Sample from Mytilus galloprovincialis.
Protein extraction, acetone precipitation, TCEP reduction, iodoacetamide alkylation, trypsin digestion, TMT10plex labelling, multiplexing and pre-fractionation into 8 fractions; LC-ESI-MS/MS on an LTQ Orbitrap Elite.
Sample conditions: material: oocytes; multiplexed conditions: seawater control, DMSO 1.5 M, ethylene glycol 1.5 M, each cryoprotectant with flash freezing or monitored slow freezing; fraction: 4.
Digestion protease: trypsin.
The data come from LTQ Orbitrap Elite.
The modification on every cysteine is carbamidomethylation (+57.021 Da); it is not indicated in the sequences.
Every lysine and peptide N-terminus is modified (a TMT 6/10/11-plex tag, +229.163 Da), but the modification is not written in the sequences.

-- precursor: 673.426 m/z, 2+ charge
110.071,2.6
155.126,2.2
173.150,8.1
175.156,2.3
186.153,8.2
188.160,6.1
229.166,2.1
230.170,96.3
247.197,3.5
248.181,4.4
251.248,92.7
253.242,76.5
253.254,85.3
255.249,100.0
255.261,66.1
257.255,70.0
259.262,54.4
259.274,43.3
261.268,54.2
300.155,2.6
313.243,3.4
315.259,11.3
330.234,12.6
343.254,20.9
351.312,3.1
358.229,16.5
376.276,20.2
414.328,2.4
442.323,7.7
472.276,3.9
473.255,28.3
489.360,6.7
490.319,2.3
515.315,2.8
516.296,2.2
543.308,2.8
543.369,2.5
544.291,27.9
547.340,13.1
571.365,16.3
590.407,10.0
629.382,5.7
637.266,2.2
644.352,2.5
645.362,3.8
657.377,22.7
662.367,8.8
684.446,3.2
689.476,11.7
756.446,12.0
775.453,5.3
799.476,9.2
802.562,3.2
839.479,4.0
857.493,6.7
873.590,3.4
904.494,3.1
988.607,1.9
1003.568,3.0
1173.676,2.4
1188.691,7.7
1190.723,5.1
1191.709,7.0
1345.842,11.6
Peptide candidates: {"QDAIVTLK": 0.99}
Calculated mass: 1344.8382 Da; Backbone bonds with an ion: 7 of 7; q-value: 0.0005; Protein match: Obscurin-RhoGEF (MGAL_10B050380, A0A8B6D3Z8); Location: 2340-2347; Neutral mass: 1344.837 Da
What each peak is:
- 230.170: intact tag
- 330.234: a(1)
- 358.229: b(1)
- 376.276: y(1)
- 473.255: b(2)
- 489.360: y(2)
- 516.296: a(3)
- 544.291: b(3)
- 590.407: y(3)
- 629.382: a(4)
- 657.377: b(4)
- 689.476: y(4)
- 756.446: b(5)
- 802.562: y(5)
- 839.479: b(6)-H2O
- 857.493: b(6)
- 873.590: y(6)
- 1345.842: precursor
Likely also present: LVEIDGNK (2+), giving b(2) 442.323, y(2) 490.319, y(3) 547.340, b(3) 571.365, y(4) 662.367, b(4) 684.446, y(5) 775.453, b(5) 799.476, y(6) 904.494, y(7) 1003.568